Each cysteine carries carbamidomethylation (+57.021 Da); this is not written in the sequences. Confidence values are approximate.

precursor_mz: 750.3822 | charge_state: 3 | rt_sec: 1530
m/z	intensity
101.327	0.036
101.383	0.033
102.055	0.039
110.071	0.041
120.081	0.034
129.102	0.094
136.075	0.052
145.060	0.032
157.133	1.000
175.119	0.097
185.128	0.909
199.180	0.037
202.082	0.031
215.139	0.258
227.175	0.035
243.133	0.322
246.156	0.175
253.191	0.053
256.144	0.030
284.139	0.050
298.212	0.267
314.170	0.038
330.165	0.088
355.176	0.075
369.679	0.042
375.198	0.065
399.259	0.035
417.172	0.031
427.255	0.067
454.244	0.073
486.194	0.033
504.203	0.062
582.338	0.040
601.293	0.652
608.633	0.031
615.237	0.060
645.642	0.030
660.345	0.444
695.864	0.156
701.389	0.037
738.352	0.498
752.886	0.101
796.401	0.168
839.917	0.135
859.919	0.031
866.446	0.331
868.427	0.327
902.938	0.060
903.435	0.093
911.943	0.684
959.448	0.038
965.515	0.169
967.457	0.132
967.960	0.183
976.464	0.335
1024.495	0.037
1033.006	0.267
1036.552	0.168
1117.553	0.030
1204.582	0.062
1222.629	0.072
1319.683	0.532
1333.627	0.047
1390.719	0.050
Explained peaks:
175.12 y1
246.16 y2
375.20 y3
601.29 y5
738.35 y6
369.68 y6²⁺
866.45 y7
965.52 y8
1036.55 y9
1222.63 y10
1319.68 y11
660.35 y11²⁺
1390.72 y12
695.86 y12²⁺
752.89 y13²⁺
796.40 y14²⁺
839.92 y15²⁺
868.43 y16²⁺
911.94 y17²⁺
976.46 y18²⁺
1033.01 y19²⁺
185.13 b2
298.21 b3
427.26 b4
859.92 y16-NH3²⁺
902.94 y17-H2O²⁺
903.44 y17-NH3²⁺
967.46 y18-H2O²⁺
967.96 y18-NH3²⁺
1024.50 y19-NH3²⁺
157.13 a2
399.26 a4
145.06 internal SG
199.18 internal IL-CO
202.08 internal SN
215.14 internal LE-CO
227.18 internal IL
243.13 internal LE
256.14 internal PW-CO
284.14 internal PW
330.17 internal LES
355.18 internal APW
454.24 internal PWAV
582.34 internal PWAVK
102.06 immonium E
110.07 immonium H
Rank 1: AILESGSSNAPWAVKHPEEAR - 0.99
PTMs: none; Chemical formula: C98H153N29O32; Calculated mass: 2248.1236 Da; Error: +0.5 ppm; Bond coverage: 18 of 20; Source protein: Cholinesterase (Bche, Q03311); Order taken from the database: A1-I2, P17-E18

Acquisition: Organism(s): Mus musculus. Proteolysis: trypsin. These are HCD spectra.